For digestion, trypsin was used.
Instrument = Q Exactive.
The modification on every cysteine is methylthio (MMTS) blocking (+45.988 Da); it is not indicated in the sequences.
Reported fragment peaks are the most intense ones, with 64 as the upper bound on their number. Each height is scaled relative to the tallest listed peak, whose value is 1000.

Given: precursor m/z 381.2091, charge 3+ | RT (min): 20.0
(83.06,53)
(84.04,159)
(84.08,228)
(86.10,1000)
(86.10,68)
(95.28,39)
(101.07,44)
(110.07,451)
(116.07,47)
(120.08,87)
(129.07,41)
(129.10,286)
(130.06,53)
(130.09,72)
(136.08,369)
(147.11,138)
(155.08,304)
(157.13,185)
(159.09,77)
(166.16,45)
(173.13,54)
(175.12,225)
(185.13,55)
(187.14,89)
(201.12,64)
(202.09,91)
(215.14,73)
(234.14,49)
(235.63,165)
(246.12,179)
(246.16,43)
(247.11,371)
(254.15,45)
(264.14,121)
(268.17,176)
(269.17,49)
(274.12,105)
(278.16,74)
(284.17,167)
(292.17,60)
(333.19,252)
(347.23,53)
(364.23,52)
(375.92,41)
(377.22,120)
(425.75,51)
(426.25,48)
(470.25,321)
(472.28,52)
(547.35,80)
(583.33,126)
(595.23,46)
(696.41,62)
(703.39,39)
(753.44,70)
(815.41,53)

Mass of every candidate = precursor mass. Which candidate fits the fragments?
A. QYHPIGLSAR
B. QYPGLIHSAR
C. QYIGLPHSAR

B. b and y ions matched to peaks: 4 for A, 11 for B and 6 for C.

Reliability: almost certain
Ions assigned: 175.12: y1 | 246.16: y2 | 333.19: y3 | 470.25: y4 | 235.63: y4(2+) | 583.33: y5 | 292.17: y5(2+) | 696.41: y6 | 753.44: y7 | 377.22: y7(2+) | 425.75: y8(2+) | 284.17: y8(3+) | 274.12: b2-18 | 101.07: a1 | 264.14: a2 | 155.08: PG internal | 268.17: PGL internal | 84.04: imm. Q-17 | 86.10: imm. L/I | 110.07: imm. H | 136.08: imm. Y